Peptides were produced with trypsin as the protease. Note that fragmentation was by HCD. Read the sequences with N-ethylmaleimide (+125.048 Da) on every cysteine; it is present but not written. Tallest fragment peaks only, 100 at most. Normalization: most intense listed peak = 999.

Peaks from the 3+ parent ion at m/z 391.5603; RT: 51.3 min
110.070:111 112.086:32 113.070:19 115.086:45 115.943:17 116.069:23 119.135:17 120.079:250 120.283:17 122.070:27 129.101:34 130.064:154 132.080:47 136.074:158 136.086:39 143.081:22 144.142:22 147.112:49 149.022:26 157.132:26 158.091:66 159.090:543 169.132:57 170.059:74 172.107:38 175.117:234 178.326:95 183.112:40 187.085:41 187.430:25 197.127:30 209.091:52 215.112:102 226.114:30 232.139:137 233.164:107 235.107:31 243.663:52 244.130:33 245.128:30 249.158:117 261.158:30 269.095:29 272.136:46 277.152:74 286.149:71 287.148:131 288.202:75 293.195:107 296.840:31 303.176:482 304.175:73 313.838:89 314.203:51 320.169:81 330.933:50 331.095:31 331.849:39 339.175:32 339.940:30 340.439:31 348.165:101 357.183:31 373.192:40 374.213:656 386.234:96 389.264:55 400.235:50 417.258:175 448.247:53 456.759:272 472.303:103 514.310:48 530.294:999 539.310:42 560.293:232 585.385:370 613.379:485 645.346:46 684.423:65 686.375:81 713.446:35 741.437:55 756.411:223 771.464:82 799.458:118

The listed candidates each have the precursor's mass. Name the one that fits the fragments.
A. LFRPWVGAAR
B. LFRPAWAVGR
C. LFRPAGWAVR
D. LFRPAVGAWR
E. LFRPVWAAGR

E; LFRPVWAAGR. b and y ion matches: 10 for A, 8 for B, 7 for C, 10 for D and 14 for E.

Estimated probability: 0.99
Assigned peaks: 530.294 -> y9^2 | 374.213 -> y4 | 159.090 -> immonium W | 613.379 -> b5 | 303.176 -> y3 | 585.385 -> a5 | 456.759 -> y8^2 | 120.079 -> immonium F | 175.117 -> y1 | 560.293 -> y5 | 756.411 -> y7 | 417.258 -> b3 | 232.139 -> y2 | 799.458 -> b6 | 233.164 -> a2 | 215.112 -> y2-NH3 | 771.464 -> a6 | 304.175 -> int. FR | 286.149 -> y3-NH3 | 158.091 -> y1-NH3 | 169.132 -> int. PV-CO | 389.264 -> a3 | 448.247 -> y8-NH3^2 | 400.235 -> b6^2 | 514.310 -> b4 | 272.136 -> y5-NH3^2 | 115.086 -> int. AA-CO | 539.310 -> int. RPVW | 112.086 -> immonium R-NH3 | 357.183 -> y4-NH3 | 197.127 -> int. PV | 261.158 -> b2 | 143.081 -> int. AA